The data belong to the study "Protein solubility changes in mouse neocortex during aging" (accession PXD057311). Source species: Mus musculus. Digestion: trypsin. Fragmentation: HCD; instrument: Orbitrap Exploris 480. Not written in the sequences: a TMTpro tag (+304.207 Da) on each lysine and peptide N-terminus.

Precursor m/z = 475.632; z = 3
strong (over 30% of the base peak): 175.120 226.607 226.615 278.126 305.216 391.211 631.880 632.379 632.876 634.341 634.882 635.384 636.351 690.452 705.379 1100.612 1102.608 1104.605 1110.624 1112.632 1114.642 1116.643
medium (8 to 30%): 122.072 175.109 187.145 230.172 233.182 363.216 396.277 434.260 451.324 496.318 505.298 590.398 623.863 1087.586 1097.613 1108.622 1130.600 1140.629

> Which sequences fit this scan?
- EAEALKR (prob. 0.95)

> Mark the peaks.
y(1) = 175.12 | y(4)²⁺ = 396.28 | y(6)²⁺ = 496.32 | b(1) = 434.26 | b(2) = 505.30 | b(3) = 634.34 | b(4) = 705.38 | y(2)-NH3 = 590.40 | cleaved tag = 305.22